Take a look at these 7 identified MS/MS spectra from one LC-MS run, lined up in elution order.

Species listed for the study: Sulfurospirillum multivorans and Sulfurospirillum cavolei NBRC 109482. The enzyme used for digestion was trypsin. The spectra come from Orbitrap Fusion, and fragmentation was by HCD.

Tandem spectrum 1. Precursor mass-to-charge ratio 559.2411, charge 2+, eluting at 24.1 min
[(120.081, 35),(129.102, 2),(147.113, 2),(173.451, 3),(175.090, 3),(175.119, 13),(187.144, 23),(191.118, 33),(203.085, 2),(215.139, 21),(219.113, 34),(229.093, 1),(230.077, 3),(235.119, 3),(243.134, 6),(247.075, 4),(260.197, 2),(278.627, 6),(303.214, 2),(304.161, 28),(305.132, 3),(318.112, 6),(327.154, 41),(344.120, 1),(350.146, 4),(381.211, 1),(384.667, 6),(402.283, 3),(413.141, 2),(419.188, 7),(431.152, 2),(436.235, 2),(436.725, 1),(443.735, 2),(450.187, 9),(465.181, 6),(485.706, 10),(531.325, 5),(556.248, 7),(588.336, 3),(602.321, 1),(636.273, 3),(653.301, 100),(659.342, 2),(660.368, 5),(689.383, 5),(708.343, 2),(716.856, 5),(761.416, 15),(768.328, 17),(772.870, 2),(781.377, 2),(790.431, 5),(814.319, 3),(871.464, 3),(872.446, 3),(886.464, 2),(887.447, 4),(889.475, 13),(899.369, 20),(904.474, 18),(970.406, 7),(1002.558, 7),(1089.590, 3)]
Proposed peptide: FAMDPHDER
P(correct): 0.99
Next best: none
Calculated mass: 1116.4658 Da
Marked peaks:
175.119,y1
304.161,y2
419.188,y3
556.248,y4
278.627,y4++
653.301,y5
327.154,y5++
768.328,y6
384.667,y6++
899.369,y7
450.187,y7++
970.406,y8
485.706,y8++
219.113,b2
465.181,b4
350.146,b6++
814.319,b7
636.273,y5-NH3
191.118,a2
175.090,int. AM-CO
203.085,int. AM
235.119,int. PH
247.075,int. MD
318.112,int. AMD
120.081,Imm-F
Likely interfering peptide: TLNTTAQEIK (2+), giving y1 147.113, b2 215.139, y2 260.197, y5 588.336, y6 689.383, y7 790.431, y8 904.474

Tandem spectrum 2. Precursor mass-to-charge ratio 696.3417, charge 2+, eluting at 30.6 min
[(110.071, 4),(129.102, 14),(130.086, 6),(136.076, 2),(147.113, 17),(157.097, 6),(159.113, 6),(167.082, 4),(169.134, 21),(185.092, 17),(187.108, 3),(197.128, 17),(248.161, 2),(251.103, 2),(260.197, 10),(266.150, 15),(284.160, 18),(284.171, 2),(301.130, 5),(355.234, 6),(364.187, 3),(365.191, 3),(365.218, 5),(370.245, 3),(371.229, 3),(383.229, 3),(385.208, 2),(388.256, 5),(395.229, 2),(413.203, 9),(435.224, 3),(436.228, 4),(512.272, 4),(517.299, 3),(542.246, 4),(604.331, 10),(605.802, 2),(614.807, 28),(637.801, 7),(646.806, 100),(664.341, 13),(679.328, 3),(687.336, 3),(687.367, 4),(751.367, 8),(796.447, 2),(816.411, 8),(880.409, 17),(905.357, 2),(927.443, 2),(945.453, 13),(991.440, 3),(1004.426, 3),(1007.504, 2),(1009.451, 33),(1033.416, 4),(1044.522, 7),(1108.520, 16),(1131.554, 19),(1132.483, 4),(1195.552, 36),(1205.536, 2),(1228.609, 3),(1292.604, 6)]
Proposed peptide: VPSVEEM(ox)SEQIK
P(correct): 0.99
Next best: none
Calculated mass: 1390.6650 Da
Marked peaks:
147.113,y1
260.197,y2
388.256,y3
517.299,y4
604.331,y5
751.367,y6
880.409,y7
1009.451,y8
1108.520,y9
1195.552,y10
1292.604,y11
646.806,y11++
197.128,b2
284.160,b3
383.229,b4
512.272,b5
1004.426,b9
1132.483,b10
129.102,y1-H2O
130.086,y1-NH3
370.245,y3-H2O
371.229,y3-NH3
687.367,y6-CH4SO
816.411,y7-CH4SO
945.453,y8-CH4SO
991.440,y8-H2O
1044.522,y9-CH4SO
1131.554,y10-CH4SO
1228.609,y11-CH4SO
614.807,y11-CH4SO++
637.801,y11-H2O++
266.150,b3-H2O
365.218,b4-H2O
169.134,a2
355.234,a4
664.341,precursor-CH4SO++
687.336,precursor-H2O++
157.097,int. PS-CO
159.113,int. SV-CO
167.082,int. PS-H2O
185.092,int. PS
187.108,int. SV
413.203,int. PSVE
542.246,int. PSVEE

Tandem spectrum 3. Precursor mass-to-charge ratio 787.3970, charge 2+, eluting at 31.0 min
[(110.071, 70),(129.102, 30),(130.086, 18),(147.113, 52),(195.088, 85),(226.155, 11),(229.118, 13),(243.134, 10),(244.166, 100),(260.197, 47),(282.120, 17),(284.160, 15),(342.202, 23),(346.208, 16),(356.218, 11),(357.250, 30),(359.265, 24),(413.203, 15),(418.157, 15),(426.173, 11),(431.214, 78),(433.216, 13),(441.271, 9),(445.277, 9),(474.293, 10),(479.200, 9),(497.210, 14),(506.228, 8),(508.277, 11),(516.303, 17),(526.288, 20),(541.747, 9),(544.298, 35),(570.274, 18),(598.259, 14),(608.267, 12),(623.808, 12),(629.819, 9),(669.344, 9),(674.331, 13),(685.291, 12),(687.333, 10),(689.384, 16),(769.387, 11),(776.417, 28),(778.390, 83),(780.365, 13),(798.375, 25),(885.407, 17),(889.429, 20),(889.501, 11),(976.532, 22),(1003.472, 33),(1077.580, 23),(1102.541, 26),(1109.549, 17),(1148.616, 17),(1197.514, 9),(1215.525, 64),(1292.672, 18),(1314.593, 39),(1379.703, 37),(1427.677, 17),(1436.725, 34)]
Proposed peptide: HGSGSATSLSGSADVLK
P(correct): 0.99
Next best: none
Calculated mass: 1572.7744 Da
Marked peaks:
147.113,y1
260.197,y2
359.265,y3
474.293,y4
689.384,y7
776.417,y8
889.501,y9
976.532,y10
1077.580,y11
1148.616,y12
1292.672,y14
1379.703,y15
1436.725,y16
195.088,b2
282.120,b3
426.173,b5
497.210,b6
598.259,b7
685.291,b8
798.375,b9
885.407,b10
1215.525,b14
608.267,b14++
1314.593,b15
1427.677,b16
129.102,y1-H2O
130.086,y1-NH3
479.200,b6-H2O
780.365,b9-H2O
506.228,b12-H2O++
541.747,b13-H2O++
1197.514,b14-H2O
778.390,precursor-H2O++
110.071,Imm-H

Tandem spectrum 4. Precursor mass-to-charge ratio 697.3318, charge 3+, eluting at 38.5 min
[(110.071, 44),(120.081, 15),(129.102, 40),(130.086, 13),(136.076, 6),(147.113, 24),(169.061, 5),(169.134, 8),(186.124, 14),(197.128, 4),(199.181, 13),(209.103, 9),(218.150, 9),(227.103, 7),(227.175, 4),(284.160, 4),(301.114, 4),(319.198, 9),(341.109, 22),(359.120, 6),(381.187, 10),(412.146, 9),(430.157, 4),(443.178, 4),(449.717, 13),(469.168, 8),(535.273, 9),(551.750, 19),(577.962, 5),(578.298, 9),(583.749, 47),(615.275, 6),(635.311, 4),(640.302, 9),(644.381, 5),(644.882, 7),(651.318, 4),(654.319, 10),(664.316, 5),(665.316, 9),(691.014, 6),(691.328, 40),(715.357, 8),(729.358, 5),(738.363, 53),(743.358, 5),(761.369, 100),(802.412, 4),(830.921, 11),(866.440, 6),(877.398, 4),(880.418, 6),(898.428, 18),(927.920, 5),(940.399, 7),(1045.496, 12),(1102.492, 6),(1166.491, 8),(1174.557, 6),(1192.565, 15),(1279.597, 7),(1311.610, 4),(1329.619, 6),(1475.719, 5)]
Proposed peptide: EGGDAGKPVSFFHPESETAK
P(correct): 0.99
Next best: none
Calculated mass: 2088.9752 Da
Marked peaks:
147.113,y1
218.150,y2
319.198,y3
535.273,y5
664.316,y6
761.369,y7
381.187,y7++
1279.597,y11
640.302,y11++
1475.719,y13
738.363,y13++
802.412,y14++
830.921,y15++
866.440,y16++
635.311,y18+++
654.319,y19+++
359.120,b4
430.157,b5
615.275,b7
898.428,b10
449.717,b10++
1045.496,b11
1192.565,b12
1329.619,b13
665.316,b13++
129.102,y1-H2O
130.086,y1-NH3
743.358,y7-H2O
729.358,y13-H2O++
169.061,b2-H2O
341.109,b4-H2O
412.146,b5-H2O
469.168,b6-H2O
880.418,b10-H2O
1174.557,b12-H2O
1311.610,b13-H2O
877.398,b17-H2O++
927.920,b18-H2O++
691.328,precursor-H2O+++
169.134,int. PV-CO
186.124,int. GK
197.128,int. PV
227.103,int. PE
284.160,int. PVS
301.114,int. GGDA
443.178,int. PESE
578.298,int. PVSFF
715.357,int. PVSFFH
110.071,Imm-H
120.081,Imm-F

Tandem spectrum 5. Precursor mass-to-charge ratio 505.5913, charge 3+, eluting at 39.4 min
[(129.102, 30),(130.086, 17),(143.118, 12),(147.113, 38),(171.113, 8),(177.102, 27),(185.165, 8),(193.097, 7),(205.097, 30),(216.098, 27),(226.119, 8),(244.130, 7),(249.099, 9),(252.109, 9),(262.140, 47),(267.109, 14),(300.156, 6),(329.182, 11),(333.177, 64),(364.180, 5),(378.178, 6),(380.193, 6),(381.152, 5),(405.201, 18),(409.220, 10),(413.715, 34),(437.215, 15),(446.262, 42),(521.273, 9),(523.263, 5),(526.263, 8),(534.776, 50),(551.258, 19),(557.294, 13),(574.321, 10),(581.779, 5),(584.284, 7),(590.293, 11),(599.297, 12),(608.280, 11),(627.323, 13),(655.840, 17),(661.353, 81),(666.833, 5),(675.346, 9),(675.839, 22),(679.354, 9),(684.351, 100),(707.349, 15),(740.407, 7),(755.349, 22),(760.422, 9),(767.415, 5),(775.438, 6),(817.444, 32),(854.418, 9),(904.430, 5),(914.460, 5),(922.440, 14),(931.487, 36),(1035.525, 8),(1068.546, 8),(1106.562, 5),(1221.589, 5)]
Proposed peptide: FGLEHNGVSQIADK
P(correct): 0.99
Next best: none
Calculated mass: 1513.7525 Da
Marked peaks:
147.113,y1
262.140,y2
333.177,y3
446.262,y4
574.321,y5
661.353,y6
760.422,y7
817.444,y8
931.487,y9
1068.546,y10
534.776,y10++
599.297,y11++
655.840,y12++
684.351,y13++
205.097,b2
584.284,b5
755.349,b7
378.178,b7++
854.418,b8
627.323,b12++
129.102,y1-H2O
130.086,y1-NH3
244.130,y2-H2O
557.294,y5-NH3
914.460,y9-NH3
526.263,y10-NH3++
590.293,y11-H2O++
675.346,y13-H2O++
177.102,a2
143.118,int. GL-CO
171.113,int. GL
216.098,int. SQ
249.099,int. EH-H2O
252.109,int. HN
267.109,int. EH
300.156,int. GLE
329.182,int. SQI
380.193,int. LEH
381.152,int. EHN
437.215,int. GLEH

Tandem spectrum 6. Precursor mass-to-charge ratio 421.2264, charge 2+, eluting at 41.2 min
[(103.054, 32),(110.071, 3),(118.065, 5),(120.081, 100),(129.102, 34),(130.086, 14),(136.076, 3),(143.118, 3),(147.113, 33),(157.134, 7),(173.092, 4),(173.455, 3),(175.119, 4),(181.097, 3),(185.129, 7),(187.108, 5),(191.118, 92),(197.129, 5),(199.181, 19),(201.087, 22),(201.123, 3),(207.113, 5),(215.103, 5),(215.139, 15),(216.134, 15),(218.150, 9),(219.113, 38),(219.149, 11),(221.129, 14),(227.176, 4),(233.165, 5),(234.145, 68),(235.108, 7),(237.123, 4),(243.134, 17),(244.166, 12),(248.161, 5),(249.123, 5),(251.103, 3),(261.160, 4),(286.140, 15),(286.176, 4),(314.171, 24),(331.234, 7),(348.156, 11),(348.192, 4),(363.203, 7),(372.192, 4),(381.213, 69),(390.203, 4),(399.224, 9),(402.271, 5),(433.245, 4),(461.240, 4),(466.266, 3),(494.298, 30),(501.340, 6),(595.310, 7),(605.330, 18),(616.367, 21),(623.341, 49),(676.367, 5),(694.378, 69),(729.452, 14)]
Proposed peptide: FAEIFSK
P(correct): 0.99
Next best: none
Calculated mass: 840.4382 Da
Marked peaks:
147.113,y1
234.145,y2
381.213,y3
494.298,y4
623.341,y5
694.378,y6
219.113,b2
348.156,b3
461.240,b4
129.102,y1-H2O
130.086,y1-NH3
216.134,y2-H2O
363.203,y3-H2O
605.330,y5-H2O
676.367,y6-H2O
191.118,a2
433.245,a4
173.092,int. AE-CO
201.087,int. AE
207.113,int. FS-CO
215.139,int. EI-CO
233.165,int. IF-CO
235.108,int. FS
243.134,int. EI
261.160,int. IF
314.171,int. AEI
348.192,int. IFS
372.192,int. EIF-H2O
390.203,int. EIF
120.081,Imm-F
Likely interfering peptide: ILDVALAK (2+), giving y2 218.150, b2 227.176, y3 331.234, y4 402.271, y5 501.340, y6 616.367, y7 729.452

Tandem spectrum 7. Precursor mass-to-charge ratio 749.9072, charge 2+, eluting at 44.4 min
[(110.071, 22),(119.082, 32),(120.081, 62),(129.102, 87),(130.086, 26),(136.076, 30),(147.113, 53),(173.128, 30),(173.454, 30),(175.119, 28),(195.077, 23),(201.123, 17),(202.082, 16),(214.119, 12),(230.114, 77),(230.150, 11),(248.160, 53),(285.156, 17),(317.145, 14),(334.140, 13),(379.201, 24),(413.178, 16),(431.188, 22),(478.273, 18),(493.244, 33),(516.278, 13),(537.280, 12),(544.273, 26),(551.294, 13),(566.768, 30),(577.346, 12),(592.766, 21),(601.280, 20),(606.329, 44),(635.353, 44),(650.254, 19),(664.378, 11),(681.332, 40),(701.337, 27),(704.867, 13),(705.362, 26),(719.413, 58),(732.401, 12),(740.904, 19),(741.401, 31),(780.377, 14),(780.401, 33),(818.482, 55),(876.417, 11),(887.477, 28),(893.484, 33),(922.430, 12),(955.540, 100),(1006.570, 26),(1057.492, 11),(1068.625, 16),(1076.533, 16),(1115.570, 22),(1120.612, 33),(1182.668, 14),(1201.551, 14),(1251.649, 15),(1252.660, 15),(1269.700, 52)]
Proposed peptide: TQSNIHVILNMTK
P(correct): 0.99
Next best: none
Calculated mass: 1497.7973 Da
Marked peaks:
147.113,y1
248.160,y2
379.201,y3
493.244,y4
606.329,y5
719.413,y6
818.482,y7
955.540,y8
478.273,y8++
1068.625,y9
1182.668,y10
1269.700,y11
635.353,y11++
230.114,b2
317.145,b3
431.188,b4
544.273,b5
681.332,b6
780.401,b7
893.484,b8
1006.570,b9
1120.612,b10
1251.649,b11
129.102,y1-H2O
130.086,y1-NH3
230.150,y2-H2O
413.178,b4-H2O
516.278,a5
740.904,precursor-H2O++
202.082,int. SN
110.071,Imm-H
741.401,precursor-H2O++ iso1
1252.660,b11 iso1